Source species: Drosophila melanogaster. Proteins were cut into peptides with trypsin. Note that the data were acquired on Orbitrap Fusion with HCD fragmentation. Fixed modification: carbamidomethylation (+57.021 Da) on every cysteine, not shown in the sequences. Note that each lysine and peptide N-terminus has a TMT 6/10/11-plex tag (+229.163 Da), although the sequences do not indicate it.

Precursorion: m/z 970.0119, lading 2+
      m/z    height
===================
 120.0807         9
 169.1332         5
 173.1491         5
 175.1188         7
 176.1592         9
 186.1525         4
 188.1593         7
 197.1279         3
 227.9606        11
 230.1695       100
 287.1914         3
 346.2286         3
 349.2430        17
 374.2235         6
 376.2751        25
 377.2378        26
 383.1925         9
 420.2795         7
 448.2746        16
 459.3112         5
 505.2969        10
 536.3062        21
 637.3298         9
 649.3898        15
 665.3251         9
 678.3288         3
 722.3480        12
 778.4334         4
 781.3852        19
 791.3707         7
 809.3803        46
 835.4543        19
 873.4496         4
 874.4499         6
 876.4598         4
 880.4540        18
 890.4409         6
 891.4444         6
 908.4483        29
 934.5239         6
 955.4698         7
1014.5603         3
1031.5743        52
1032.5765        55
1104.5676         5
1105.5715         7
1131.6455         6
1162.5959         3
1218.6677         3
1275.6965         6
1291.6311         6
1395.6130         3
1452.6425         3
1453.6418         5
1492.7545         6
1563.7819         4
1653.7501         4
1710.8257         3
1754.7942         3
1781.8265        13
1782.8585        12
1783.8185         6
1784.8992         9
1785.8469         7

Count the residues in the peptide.
Peptide length = 14 residues.

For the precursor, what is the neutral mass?
1938.009 Da; that is (m/z − 1.00728) times 2.

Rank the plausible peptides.
FAGCGSVPVGELCK, probability 0.99

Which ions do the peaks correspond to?
120.0807 = F immonium; 169.1332 = int. VP-CO; 197.1279 = int. VP; 230.1695 = cleaved tag; 349.2430 = a_1; 376.2751 = y_1; 377.2378 = b_1; 383.1925 = int. PVGE; 420.2795 = a_2; 448.2746 = b_2; 505.2969 = b_3; 536.3062 = y_2; 637.3298 = a_4; 649.3898 = y_3; 665.3251 = b_4; 722.3480 = b_5; 778.4334 = y_4; 781.3852 = a_6; 791.3707 = b_6-H2O; 809.3803 = b_6; 835.4543 = y_5; 880.4540 = a_7; 890.4409 = b_7-H2O; 891.4444 = b_7-H2O isotope; 908.4483 = b_7; 934.5239 = y_6; 1031.5743 = y_7; 1032.5765 = y_7 isotope; 1104.5676 = b_9; 1105.5715 = b_9 isotope

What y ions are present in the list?
y1, y2, y3, y4, y5, y6 and y7.

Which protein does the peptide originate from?
Laminin subunit alpha (LanA, Q00174), residues 688 to 701 (other genes whose proteins hold it: 1).

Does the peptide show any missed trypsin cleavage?
Count: 0.

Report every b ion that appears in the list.
b1, b2, b3, b4, b5, b6, b7 and b9.